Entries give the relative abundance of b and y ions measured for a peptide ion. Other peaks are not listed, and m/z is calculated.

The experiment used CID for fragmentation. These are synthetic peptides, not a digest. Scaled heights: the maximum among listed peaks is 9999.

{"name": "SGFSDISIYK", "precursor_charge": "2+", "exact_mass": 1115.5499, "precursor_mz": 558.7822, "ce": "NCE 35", "mz_array": [292.129,310.176,379.161,423.260,486.755,494.188,510.292,515.266,607.272,623.376,694.304,738.403,807.388,825.435,970.452,972.504,1029.525], "intensity_array": [2099,2099,1000,800,7299,1200,3300,200,1300,1999,400,3200,800,9999,700,1600,300], "label": ["b3","y2","b4","y3","y8 2+","b5","y4","y9 2+","b6","y5","b7","y6","b8","y7","b9","y8","y9"]}

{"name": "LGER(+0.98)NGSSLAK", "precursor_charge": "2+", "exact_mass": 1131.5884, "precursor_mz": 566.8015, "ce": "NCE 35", "mz_array": [171.113,218.150,300.155,331.234,417.227,418.266,457.241,458.230,481.749,493.749,505.298,510.259,562.320,676.362,715.337,802.369,833.448,915.453,962.490,986.490,1019.512], "intensity_array": [300,1100,1600,500,400,1300,700,200,1300,600,1000,1400,400,9999,100,100,1400,300,300,600,500], "label": ["b2","y2","b3","y3","y8 2+","y4","b4","b9 2+","y9 2+","b10 2+","y5","y10 2+","y6","y7","b7","b8","y8","b9","y9","b10","y10"]}

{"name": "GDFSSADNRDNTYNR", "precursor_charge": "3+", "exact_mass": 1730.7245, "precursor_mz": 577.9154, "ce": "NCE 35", "mz_array": [173.056,289.162,320.124,407.156,452.225,469.726,475.702,494.188,526.747,533.215,553.273,565.225,584.260,590.237,619.779,640.761,663.295,667.316,680.252,706.811,780.345,782.343], "intensity_array": [103,103,1237,1340,825,515,928,721,3711,412,825,928,1134,206,5359,618,9999,515,309,7629,2680,412], "label": ["b2","y2","b3","b4","y3","y7 2+","b9 2+","b5","y8 2+","b10 2+","y4","b6","y9 2+","b11 2+","y10 2+","b12 2+","y11 2+","y5","b7","y12 2+","y13 2+","y6"]}

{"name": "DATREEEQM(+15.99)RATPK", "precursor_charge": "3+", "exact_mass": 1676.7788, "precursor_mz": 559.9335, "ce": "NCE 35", "mz_array": [187.071,244.166,345.213,351.656,416.250,424.226,444.220,480.207,488.748,553.269,553.725,572.352,573.263,617.790,631.775,667.294,695.841,702.305,717.818,746.365,766.344,831.348,959.406], "intensity_array": [200,1800,1899,200,500,1600,200,1100,1400,200,9999,100,900,400,500,1100,2800,2199,7201,500,2199,1800,200], "label": ["b2","y2","y3","b6 2+","y4","y7 2+","b4","b8 2+","y8 2+","y9 2+","b9 2+","y5","b5","y10 2+","b10 2+","b11 2+","y11 2+","b6","b12 2+","y12 2+","b13 2+","b7","b8"]}

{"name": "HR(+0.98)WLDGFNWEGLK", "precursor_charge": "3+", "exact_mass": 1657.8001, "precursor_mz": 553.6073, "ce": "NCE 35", "mz_array": [260.197,295.151,297.661,316.674,317.218,355.174,373.695,383.685,446.261,447.229,457.219,475.740,481.231,514.241,533.254,589.796,594.315,607.281,632.340,671.802,682.835,700.313,709.342,746.383,756.855,766.363,893.452,913.432,950.473,1065.500], "intensity_array": [300,300,700,700,2700,600,3300,300,2099,1500,3401,3401,800,2600,1999,400,1300,1800,5497,2199,1100,400,1500,9999,5000,2500,300,400,600,400], "label": ["y2","b2","b4 2+","y5 2+","y3","b5 2+","y6 2+","b6 2+","y4","y7 2+","b7 2+","y8 2+","b3","b8 2+","y9 2+","y10 2+","b4","b9 2+","y5","b10 2+","y11 2+","b11 2+","b5","y6","b12 2+","b6","y7","b7","y8","y9"]}

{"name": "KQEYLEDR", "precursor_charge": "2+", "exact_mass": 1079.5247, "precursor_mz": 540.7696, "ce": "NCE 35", "mz_array": [175.119,257.161,290.146,386.203,419.188,476.722,532.273,662.351,695.336,791.393,824.378,906.420,952.437], "intensity_array": [1000,300,2099,300,800,500,9999,200,1700,1500,3798,1100,5097], "label": ["y1","b2","y2","b3","y3","y7 2+","y4","b5","y5","b6","y6","b7","y7"]}

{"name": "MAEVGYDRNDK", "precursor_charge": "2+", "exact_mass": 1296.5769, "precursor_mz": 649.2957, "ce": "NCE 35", "mz_array": [203.085,262.140,332.127,376.183,405.691,431.196,434.201,483.736,488.217,518.729,532.284,548.257,576.243,583.775,766.308,810.374,867.396,922.409,966.464,1036.452,1095.506,1151.479,1166.544], "intensity_array": [900,200,4499,300,100,1100,300,3501,300,600,4799,2700,200,2900,1600,2099,9999,400,3601,500,1000,2400,300], "label": ["b2","y2","b3","y3","y6 2+","b4","y7 2+","y8 2+","b5","b9 2+","y4","y9 2+","b10 2+","y10 2+","b7","y6","y7","b8","y8","b9","y9","b10","y10"]}

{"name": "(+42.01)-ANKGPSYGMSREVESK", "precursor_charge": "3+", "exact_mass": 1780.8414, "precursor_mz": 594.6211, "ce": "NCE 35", "mz_array": [228.098,234.145,356.193,380.685,413.214,462.256,511.750,636.798,660.804,685.324,710.338,713.835,760.362,774.859,777.883,817.384,818.375,834.432,965.472,1022.494], "intensity_array": [100,1500,200,100,300,200,200,100,600,3601,200,9999,700,4899,1300,100,500,300,200,100], "label": ["b2","y2","b3","b7 2+","b4","y4","y9 2+","y11 2+","b12 2+","y12 2+","b13 2+","y13 2+","b7","b14 2+","y14 2+","b8","b15 2+","y7","y8","y9"]}

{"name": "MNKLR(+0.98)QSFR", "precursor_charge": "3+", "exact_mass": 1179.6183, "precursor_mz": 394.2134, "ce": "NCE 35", "mz_array": [246.091,269.143,322.187,347.685,374.186,386.710,409.219,468.275,503.761,525.296,537.278], "intensity_array": [300,400,300,100,600,200,600,1700,700,9999,800], "label": ["b2","y4 2+","y2","y5 2+","b3","b6 2+","y3","y7 2+","b8 2+","y8 2+","y4"]}

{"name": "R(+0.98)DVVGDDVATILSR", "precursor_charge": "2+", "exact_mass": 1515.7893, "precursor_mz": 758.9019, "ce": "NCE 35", "mz_array": [262.151,273.119,372.188,375.235,379.669,464.722,471.256,488.319,523.777,528.278,571.788,573.312,589.367,622.846,628.330,643.305,660.404,671.846,680.359,857.400,874.499,928.437,989.526,1029.485,1046.548,1142.569,1145.616,1244.684,1255.653,1342.685,1359.711], "intensity_array": [1200,200,1400,2400,200,100,1200,2600,200,300,300,1700,2199,700,400,300,3000,400,600,600,1000,500,900,500,9999,700,3601,900,700,200,100], "label": ["y2","b2","b3","y3","b7 2+","b9 2+","b4","y4","y10 2+","b5","b11 2+","y11 2+","y5","y12 2+","b12 2+","b6","y6","b13 2+","y13 2+","b8","y8","b9","y9","b10","y10","b11","y11","y12","b12","b13","y13"]}

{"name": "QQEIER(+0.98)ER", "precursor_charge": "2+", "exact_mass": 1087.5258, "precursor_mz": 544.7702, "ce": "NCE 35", "mz_array": [175.119,257.124,304.162,352.190,386.167,416.712,461.247,480.741,499.251,590.289,628.294,703.373,832.416,914.421], "intensity_array": [800,400,2800,500,300,300,3798,300,200,9999,100,2400,1899,200], "label": ["y1","b2","y2","y5 2+","b3","y6 2+","y3","y7 2+","b4","y4","b5","y5","y6","b7"]}

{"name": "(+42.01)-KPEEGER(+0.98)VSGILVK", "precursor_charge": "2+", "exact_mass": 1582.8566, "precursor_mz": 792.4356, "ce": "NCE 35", "mz_array": [268.166,359.265,397.208,472.349,526.251,529.371,529.814,556.765,583.272,594.335,613.307,616.403,669.849,707.383,712.315,715.471,719.383,869.400,872.556,968.468,1001.599,1055.500,1058.620,1112.522,1187.663,1225.606,1338.690,1413.758,1437.758], "intensity_array": [100,500,300,500,300,400,100,200,200,100,300,1100,600,9999,600,800,300,200,400,400,300,300,900,300,600,700,300,300,500], "label": ["b2","y3","b3","y4","b4","y5","y10 2+","b10 2+","b5","y11 2+","b11 2+","y6","b12 2+","y13 2+","b6","y7","b13 2+","b7","y8","b8","y9","b9","y10","b10","y11","b11","b12","y13","b13"]}

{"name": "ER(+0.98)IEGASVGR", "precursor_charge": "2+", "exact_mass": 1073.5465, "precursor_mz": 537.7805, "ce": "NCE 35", "mz_array": [175.119,232.140,287.135,331.209,338.175,372.680,394.717,400.219,418.241,450.725,473.259,489.278,529.262,546.299,586.283,657.320,675.342,744.352,788.426,843.421,900.442,945.511], "intensity_array": [400,9999,800,1899,200,100,800,1400,4899,100,300,1400,9501,6699,100,700,9301,200,6201,500,200,100], "label": ["y1","y2","b2","y3","y7 2+","b7 2+","y8 2+","b3","y4","b9 2+","y9 2+","y5","b4","y6","b5","b6","y7","b7","y8","b8","b9","y9"]}

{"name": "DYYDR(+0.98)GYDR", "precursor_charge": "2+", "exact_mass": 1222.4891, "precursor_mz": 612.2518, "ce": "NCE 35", "mz_array": [175.119,279.098,290.146,442.161,453.209,473.207,510.231,554.738,557.188,667.316,714.273,771.294,782.343,934.358,945.406,1049.385], "intensity_array": [200,4899,2400,2600,1600,9101,9999,1500,2800,2700,2199,300,6298,1000,9101,900], "label": ["y1","b2","y2","b3","y3","y7 2+","y4","y8 2+","b4","y5","b5","b6","y6","b7","y7","b8"]}